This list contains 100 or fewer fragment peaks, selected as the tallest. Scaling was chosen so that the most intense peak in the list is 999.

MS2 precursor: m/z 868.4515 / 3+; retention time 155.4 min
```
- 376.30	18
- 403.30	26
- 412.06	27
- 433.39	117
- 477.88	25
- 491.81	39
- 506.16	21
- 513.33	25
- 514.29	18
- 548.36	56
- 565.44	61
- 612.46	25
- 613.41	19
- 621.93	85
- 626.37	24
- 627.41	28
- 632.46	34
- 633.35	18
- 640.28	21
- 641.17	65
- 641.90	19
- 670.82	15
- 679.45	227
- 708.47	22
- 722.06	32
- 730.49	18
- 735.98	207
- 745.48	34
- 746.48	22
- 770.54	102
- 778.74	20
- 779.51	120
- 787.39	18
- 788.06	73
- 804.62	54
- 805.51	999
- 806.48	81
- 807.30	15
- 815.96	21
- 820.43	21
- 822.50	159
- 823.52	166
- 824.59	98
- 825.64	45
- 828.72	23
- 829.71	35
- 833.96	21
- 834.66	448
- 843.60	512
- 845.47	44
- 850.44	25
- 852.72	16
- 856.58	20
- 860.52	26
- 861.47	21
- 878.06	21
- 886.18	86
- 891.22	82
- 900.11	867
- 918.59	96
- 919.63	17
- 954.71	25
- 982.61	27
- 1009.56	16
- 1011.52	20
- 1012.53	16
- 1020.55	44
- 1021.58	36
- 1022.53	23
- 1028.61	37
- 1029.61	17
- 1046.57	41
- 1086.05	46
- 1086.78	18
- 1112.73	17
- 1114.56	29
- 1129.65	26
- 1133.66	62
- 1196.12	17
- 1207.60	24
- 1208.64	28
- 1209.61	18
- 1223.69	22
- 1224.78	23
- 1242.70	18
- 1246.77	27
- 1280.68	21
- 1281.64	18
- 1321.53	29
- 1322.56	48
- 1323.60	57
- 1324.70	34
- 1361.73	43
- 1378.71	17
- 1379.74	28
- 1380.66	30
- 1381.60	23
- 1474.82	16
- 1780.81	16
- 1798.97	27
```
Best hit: [TMT6plex]-VMAEANHFIDLSQIPC[Carbamidomethyl]N[Deamidated]GK[TMT6plex] - 0.99
Chemical formula: C108[13C]8H185N27[15N]2O34S2; Theoretical neutral mass: 2602.3289 Da; Error: +1.4 ppm; Matched intensity: 68%; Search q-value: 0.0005; From protein: UDP-N-acetylglucosamine--peptide N-acetylglucosaminyltransferase 110 kDa subunit (OGT, O15294); Order not shown by the fragments: V1-N6
Annotation: y5(2+) at 403.30, y2 at 433.39, b7(2+) at 491.81, b3-H2O at 513.33, y3 at 548.36, b8(2+) at 565.44, b9(2+) at 621.93, a4 at 632.46, b10(2+) at 679.45, y4 at 708.47, b11(2+) at 735.98, b12-H2O(2+) at 770.54, b12(2+) at 779.51, y5 at 805.51, y5 13C at 806.48, b13-H2O(2+) at 834.66, b13(2+) at 843.60, b6 at 845.47, b14-H2O(2+) at 891.22, b14(2+) at 900.11, y6 at 918.59, y6 13C at 919.63, b7 at 982.61, y7 at 1046.57, b17(2+) at 1086.05, b18(2+) at 1114.56, b8 at 1129.65, y8 at 1133.66, b9 at 1242.70, y9 at 1246.77, y10 at 1361.73, y11 at 1474.82, b14 at 1798.97

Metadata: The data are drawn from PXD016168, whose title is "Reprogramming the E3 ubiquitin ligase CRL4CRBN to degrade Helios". The material is from Homo sapiens. Experimental condition: run type: fraction series; strain: Jurkat; material: cells; health: T-cell acute lymphoblastic leukemia cell line; time: 4 hours; tmt channels: vehicle (DMSO) x3, ALV1 1 µM, ALV2 1 µM; fraction: 23. Digestion was done with trypsin. The measurements used Orbitrap Fusion Lumos as the mass spectrometer and CID for fragmentation. Fragment masses are of low resolution, good to about 0.5 m/z.